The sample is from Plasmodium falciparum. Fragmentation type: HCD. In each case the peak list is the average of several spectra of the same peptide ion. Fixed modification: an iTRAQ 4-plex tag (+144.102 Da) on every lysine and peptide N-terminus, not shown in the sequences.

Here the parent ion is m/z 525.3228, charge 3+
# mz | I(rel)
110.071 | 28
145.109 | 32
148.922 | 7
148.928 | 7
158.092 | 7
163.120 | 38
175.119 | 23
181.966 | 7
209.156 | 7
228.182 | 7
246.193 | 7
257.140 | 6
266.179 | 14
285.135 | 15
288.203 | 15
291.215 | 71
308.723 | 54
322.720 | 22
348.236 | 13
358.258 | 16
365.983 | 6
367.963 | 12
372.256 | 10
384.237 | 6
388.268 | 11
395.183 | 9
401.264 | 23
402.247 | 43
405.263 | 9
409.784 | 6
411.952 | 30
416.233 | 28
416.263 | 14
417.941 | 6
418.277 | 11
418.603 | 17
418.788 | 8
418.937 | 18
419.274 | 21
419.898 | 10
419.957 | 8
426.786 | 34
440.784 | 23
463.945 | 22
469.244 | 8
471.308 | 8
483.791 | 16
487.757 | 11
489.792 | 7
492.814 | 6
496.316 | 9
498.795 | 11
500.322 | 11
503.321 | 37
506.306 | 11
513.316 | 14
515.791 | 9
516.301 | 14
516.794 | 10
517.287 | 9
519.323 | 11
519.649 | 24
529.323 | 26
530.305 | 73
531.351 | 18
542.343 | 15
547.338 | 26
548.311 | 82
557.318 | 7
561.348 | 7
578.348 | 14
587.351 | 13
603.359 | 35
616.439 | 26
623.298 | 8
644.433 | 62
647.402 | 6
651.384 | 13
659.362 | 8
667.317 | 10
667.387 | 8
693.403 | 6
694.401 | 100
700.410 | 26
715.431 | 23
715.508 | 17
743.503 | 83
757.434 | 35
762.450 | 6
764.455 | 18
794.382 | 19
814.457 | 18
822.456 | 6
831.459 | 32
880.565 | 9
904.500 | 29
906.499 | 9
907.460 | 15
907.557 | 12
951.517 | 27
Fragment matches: 291.215 = y1, 419.274 = y2, 547.338 = y3, 694.401 = y4, 831.459 = y5, 416.233 = y5++, 209.156 = b1++, 531.351 = b2, 266.179 = b2++, 644.433 = b3, 322.720 = b3++, 743.503 = b4, 372.256 = b4++, 880.565 = b5, 440.784 = b5++, 578.348 = b7++, 401.264 = y2-H2O, 402.247 = y2-NH3, 529.323 = y3-H2O, 530.305 = y3-NH3, 616.439 = a3, 715.508 = a4, 519.323 = precursor-H2O+++, 519.649 = precursor-NH3+++, 110.071 = imm H, 145.109 = intact tag
Candidates, best first:
#1 KNLVHFQQK (0.99)
PTMs: only the fixed ones
Intensity explained: 43%
Residues the ladder does not order: none